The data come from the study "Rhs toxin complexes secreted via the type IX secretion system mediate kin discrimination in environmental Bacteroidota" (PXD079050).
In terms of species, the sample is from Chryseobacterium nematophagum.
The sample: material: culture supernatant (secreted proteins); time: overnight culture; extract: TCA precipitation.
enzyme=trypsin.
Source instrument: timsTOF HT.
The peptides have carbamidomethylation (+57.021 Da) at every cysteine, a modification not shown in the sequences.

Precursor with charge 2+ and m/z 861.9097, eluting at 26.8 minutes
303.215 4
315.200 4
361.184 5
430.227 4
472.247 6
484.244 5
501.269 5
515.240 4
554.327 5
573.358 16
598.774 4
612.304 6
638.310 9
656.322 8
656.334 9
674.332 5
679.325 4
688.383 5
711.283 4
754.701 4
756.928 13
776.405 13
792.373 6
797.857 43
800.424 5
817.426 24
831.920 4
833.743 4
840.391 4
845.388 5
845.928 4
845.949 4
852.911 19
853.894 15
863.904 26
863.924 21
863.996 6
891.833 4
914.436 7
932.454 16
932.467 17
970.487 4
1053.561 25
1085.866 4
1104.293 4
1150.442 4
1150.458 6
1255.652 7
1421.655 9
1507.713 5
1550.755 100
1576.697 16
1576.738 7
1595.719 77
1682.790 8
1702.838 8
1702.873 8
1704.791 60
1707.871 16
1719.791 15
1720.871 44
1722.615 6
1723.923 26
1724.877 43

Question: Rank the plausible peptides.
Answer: GDITAAFDDEDNRRK
Conf.: 0.99
Close rivals: n/a

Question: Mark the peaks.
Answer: 303.215 is y2 +RK, 573.358 is y4 +NR, 688.383 is y5 +D, 817.426 is y6 +E, 932.454 is y7 +D, 1550.755 is y13, 1150.458 is b11, 1576.697 is b14 +NRR, 914.436 is y7-H2O, 515.240 is y8-H2O++

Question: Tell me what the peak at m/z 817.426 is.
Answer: m/z 817.426 is assigned as y6, that is, the last 6 residues (EDNRRK), charge 1+.